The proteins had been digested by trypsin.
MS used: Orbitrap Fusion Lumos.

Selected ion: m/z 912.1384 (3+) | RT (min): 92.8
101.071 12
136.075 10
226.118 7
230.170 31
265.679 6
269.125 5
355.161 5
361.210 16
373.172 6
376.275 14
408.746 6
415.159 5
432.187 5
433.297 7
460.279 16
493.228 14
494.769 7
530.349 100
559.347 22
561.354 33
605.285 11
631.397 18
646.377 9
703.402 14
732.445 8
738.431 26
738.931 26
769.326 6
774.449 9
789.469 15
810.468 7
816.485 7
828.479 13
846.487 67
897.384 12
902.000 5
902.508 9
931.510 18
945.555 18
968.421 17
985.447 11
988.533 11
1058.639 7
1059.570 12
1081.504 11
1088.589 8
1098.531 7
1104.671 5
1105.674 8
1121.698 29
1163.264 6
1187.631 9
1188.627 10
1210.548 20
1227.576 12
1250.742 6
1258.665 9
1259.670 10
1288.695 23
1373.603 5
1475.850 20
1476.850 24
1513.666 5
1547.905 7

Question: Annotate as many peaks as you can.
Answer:
* 530.349 = y3
* 846.487 = y7
* 230.170 = tag ion
* 1210.548 = b11-NH3
* 945.555 = y8
* 631.397 = y4
* 968.421 = b9-NH3
* 789.469 = y6
* 493.228 = b9++
* 376.275 = y1
* 828.479 = y7-H2O
* 897.384 = b8-NH3
* 1227.576 = b11
* 101.071 = a1
* 605.285 = b11-H2O++
* 985.447 = b9
* 1081.504 = b10-NH3
* 136.075 = immonium Y
* 902.508 = y16-H2O++ isotope
* 732.445 = y5
* 433.297 = y2
* 1098.531 = b10
* 1058.639 = y9
* 769.326 = b7-NH3
* 265.679 = y3++
* 269.125 = b3-H2O
* 1373.603 = b12-NH3
* 902.000 = y16-H2O++

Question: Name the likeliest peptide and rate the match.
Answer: QGTFHSQQALEYGTQLVGGTTPGK(tmt) [very high, 99%]